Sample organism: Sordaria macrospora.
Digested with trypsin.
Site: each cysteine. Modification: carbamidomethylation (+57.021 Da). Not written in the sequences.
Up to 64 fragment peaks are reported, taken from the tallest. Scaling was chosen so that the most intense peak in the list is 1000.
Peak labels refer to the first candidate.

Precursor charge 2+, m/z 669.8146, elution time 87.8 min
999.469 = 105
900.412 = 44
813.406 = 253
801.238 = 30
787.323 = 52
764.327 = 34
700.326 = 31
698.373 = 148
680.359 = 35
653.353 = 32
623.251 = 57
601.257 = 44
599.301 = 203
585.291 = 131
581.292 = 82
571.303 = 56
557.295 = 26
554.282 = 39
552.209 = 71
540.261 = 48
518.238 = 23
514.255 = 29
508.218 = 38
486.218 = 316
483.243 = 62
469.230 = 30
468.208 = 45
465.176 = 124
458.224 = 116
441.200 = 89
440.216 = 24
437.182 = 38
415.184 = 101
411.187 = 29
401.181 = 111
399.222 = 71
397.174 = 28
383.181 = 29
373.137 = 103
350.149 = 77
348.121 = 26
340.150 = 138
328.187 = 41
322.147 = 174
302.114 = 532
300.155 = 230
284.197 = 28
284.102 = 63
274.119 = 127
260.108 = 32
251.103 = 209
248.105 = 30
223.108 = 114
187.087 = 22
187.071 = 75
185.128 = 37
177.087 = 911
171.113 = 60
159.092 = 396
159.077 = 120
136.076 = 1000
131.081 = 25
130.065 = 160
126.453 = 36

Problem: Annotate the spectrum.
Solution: 177.087 y2 | 340.150 y3 | 171.113 b2 | 300.155 b3 | 415.184 b4 | 486.218 b5 | 599.301 b6 | 698.373 b7 | 813.406 b8 | 999.469 b9 | 159.077 y2-H2O | 508.218 y4-H2O | 623.251 y5-H2O | 397.174 b4-H2O | 468.208 b5-H2O | 581.292 b6-H2O | 680.359 b7-H2O | 458.224 a5 | 185.128 int. AL | 187.071 int. GE | 223.108 int. YS-CO | 251.103 int. YS | 274.119 int. DW-CO | 284.197 int. ALV | 302.114 int. DW | 328.187 int. LVD | 350.149 int. WY | 373.137 int. GEDA | 399.222 int. DALV | 401.181 int. VDW | 437.182 int. WYS | 465.176 int. DWY | 552.209 int. DWYS | 136.076 imm(Y) | 159.092 imm(W)

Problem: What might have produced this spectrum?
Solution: LGEDALVDWYSA
Certainty: 0.99

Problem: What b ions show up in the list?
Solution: b2, b3, b4, b5, b6, b7, b8 and b9.

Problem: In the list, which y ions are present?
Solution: y2 and y3.